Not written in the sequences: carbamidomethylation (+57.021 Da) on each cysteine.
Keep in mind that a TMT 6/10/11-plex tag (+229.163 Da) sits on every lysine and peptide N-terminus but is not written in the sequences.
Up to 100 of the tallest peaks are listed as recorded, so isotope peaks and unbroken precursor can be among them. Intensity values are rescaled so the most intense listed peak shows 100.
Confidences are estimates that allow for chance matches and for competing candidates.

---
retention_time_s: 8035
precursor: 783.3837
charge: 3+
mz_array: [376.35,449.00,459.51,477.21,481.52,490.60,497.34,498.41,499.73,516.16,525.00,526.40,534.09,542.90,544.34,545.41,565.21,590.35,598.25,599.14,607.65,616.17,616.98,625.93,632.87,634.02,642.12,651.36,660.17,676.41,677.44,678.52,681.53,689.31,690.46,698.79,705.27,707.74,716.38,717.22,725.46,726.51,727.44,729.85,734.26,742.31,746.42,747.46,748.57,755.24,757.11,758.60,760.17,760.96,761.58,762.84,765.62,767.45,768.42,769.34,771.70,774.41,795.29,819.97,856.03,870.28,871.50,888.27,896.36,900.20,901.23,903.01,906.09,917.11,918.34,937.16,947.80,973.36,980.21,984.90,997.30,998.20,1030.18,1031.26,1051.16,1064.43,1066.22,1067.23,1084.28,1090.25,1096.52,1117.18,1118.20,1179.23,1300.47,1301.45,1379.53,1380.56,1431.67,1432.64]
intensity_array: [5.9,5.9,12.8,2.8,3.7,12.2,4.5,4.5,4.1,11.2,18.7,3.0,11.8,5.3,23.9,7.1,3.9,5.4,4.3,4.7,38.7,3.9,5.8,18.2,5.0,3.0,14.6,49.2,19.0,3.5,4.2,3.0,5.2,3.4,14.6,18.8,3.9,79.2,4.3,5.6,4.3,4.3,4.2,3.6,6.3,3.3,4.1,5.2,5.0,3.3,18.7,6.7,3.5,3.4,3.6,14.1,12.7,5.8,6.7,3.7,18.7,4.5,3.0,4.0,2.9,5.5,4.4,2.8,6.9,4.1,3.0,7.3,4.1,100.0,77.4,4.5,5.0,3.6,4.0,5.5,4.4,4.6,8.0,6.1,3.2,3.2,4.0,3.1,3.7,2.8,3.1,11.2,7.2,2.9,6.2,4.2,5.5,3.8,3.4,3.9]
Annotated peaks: y6 (819.97); y7 (917.11); y7++ (459.51); y8 (1030.18); y9 (1117.18); b3 (544.34); b6 (795.29); b7 (896.36); b8 (997.30); b9 (1084.28); b11++ (660.17); b12 (1431.67); a3 (516.16); b9-H2O++ or b9-NH3++ (534.09); b12-H2O++ or b12-NH3++ (707.74); b3 13C (545.41); y8 13C (1031.26); y9 13C (1118.20)
Best match: VSQPPGTTSFSLPDDWDNR
Confidence in the match: very strong
Runners-up: none in contention
Elemental formula: C100[13C]4H155N26[15N]O35; Calculated mass: 2347.1283 Da; Error: +0.4 ppm; Intensity explained: 34%; From protein: Lysine-specific demethylase 5B (KDM5B, Q9UGL1); Position in protein: 1304-1322; Neutral mass: 2347.129 Da

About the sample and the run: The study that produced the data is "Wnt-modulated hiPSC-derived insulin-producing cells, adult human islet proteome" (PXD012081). The sample was taken from Homo sapiens. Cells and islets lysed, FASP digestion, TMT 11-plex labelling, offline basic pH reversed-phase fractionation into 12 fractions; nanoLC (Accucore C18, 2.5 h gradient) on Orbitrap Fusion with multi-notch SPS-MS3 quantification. Protein cleavage by trypsin. How were the spectra acquired? On Orbitrap Fusion, using CID. Fragment masses are of low resolution, good to about 0.5 m/z.